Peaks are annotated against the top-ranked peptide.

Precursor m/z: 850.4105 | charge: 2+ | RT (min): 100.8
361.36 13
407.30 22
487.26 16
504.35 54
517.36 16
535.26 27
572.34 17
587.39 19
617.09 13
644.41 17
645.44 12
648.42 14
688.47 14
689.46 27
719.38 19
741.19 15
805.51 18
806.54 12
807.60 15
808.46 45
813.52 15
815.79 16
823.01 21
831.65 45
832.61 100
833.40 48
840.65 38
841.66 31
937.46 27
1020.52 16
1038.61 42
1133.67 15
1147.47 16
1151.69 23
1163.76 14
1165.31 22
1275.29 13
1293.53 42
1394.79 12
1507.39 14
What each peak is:
407.30  y(3)+ +TMR
535.26  y(4)+ +Q
648.42  y(5)+ +L
808.46  y(6)+ +C(cam)
937.46  y(7)+ +E
1038.61  y(8)+ +T
1151.69  y(9)+ +L
1293.53  b(11)+
1394.79  b(12)+ +T
517.36  y(4)-H2O+
1020.52  y(8)-H2O+
1133.67  y(9)-H2O+
644.41  b(6)-H2O+
1147.47  b(10)-H2O+
Rank 1: NSFSLLTEC(cam)LQTMR
Match probability: 99%
Mods: carbamidomethylation on C9; Molecular formula: C71H118N20O24S2; Theoretical neutral mass: 1698.8069 Da; Bond coverage: 8 of 13; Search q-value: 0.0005; Residues whose order the peaks leave open: N1-L5, M13-R14

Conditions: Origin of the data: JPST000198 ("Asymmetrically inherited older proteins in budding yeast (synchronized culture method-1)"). Sample origin: Saccharomyces cerevisiae. The study looks for older proteins that are asymmetrically kept by budding yeast mother cells during division. Cells were synchronized in G1 with alpha-factor mating pheromone, then grown through one cycle while newly made proteins were labelled with a stable isotope amino acid. Mother and daughter cells were then separated and analysed in three datasets, each split into fractions. Experimental condition: material: mother cells; treatment: alpha-factor synchronization; time: one cell cycle after G1 release; fraction: fraction 9. Proteolysis was carried out with trypsin. The mass spectrometer was LTQ Orbitrap. The fragment scans are low resolution (about ±0.5 m/z).